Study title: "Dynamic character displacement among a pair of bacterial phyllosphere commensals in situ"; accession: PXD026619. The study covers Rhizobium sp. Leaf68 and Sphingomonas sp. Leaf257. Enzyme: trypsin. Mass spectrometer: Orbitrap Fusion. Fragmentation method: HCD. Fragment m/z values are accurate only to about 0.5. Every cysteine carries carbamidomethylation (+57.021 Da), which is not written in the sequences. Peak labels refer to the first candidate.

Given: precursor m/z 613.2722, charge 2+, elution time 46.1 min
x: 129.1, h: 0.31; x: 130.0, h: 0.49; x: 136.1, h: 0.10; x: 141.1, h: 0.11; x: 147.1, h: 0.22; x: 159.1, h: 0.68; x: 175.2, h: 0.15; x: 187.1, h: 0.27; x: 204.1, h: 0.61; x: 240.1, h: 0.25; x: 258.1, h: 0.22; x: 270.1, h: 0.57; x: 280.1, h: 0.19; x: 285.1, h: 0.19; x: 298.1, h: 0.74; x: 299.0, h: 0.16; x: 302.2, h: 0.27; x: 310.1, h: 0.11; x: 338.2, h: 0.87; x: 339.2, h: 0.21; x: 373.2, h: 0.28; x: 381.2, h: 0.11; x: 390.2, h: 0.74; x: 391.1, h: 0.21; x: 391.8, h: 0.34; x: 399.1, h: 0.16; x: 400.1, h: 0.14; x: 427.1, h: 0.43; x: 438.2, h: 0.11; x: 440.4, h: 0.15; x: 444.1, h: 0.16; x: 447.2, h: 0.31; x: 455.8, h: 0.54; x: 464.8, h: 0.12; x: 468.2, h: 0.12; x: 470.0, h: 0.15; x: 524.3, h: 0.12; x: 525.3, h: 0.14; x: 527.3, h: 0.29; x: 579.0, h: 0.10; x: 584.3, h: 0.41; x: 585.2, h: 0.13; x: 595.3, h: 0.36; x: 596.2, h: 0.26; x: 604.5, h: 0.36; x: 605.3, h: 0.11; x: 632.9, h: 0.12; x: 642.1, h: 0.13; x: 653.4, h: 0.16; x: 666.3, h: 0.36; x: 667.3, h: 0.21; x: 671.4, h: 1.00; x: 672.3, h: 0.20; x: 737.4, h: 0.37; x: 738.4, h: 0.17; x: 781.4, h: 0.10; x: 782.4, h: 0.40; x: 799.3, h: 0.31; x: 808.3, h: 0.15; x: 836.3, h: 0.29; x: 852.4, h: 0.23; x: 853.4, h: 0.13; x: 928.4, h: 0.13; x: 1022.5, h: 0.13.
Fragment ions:
mz,ion
129.1,y1-H2O
147.1,y1
159.1,immonium W
187.1,y2-NH3
204.1,y2
270.1,a2
280.1,b2-H2O
298.1,b2
373.2,y3-NH3
390.2,y3
391.1,y3 iso1
399.1,a3
427.1,b3
464.8,y8++
527.3,y4
584.3,y5
585.2,y5 iso1
604.5,precursor-H2O++
642.1,b5
671.4,y6
672.3,y6 iso1
781.4,y7-H2O
799.3,y7
836.3,b7
928.4,y8
1022.5,b8
Putative peptide: [Gln->pyro-Glu]-QWEQSGHWGK - very high, 99%
Modifications: cyclisation to pyroglutamate on the N-terminus
Chemical formula: C56H72N16O16
Calculated mass: 1224.5312 Da
Mass error: -1.1 ppm
Intensity explained: 51%
Order not shown by the fragments: Q1-W2